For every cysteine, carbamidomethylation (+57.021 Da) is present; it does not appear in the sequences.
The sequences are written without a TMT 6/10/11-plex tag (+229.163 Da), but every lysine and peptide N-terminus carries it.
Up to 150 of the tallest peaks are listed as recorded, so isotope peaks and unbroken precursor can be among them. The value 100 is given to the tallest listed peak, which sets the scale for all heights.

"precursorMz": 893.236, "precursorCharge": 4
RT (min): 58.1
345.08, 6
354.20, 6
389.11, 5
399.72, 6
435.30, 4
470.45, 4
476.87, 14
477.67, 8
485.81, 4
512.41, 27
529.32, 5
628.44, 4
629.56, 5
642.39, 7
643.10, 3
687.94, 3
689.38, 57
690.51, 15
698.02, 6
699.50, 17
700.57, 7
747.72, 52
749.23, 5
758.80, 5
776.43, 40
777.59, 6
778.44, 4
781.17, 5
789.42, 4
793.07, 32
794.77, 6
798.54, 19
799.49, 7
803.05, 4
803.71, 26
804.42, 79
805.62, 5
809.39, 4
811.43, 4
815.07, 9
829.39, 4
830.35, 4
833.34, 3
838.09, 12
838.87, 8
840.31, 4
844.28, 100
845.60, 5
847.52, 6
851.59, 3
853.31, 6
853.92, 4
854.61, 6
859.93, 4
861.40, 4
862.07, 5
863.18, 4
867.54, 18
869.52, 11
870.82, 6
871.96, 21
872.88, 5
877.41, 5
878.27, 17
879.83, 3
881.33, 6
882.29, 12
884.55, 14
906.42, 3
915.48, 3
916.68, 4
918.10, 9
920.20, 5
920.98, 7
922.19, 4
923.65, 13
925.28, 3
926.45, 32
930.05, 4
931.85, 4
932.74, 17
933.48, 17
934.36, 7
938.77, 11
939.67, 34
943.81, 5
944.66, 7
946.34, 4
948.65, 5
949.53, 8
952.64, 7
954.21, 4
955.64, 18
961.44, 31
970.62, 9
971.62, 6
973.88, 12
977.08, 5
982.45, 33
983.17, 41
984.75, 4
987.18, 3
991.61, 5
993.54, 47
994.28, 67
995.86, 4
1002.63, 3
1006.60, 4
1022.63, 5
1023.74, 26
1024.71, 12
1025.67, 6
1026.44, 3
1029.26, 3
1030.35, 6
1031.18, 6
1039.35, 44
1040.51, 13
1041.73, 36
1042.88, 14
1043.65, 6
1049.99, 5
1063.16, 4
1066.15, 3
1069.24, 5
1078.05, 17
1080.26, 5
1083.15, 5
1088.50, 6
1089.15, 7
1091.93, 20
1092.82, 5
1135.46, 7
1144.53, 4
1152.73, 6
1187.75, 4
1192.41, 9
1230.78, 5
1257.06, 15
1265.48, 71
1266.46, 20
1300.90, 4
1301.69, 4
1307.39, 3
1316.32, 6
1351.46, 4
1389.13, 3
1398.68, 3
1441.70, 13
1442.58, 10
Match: unidentified
Measured neutral mass: 3568.915 Da

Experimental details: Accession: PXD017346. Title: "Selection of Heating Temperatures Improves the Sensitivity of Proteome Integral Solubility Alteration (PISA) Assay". Derived from Homo sapiens. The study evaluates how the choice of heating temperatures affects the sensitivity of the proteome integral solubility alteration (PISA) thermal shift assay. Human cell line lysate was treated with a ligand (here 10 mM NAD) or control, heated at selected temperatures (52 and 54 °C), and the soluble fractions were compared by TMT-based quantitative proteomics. Protease for the digest: trypsin. Instrument used: Orbitrap Fusion. Fragmentation used: CID. Fragments were measured at unit resolution, so match them within 0.5 m/z.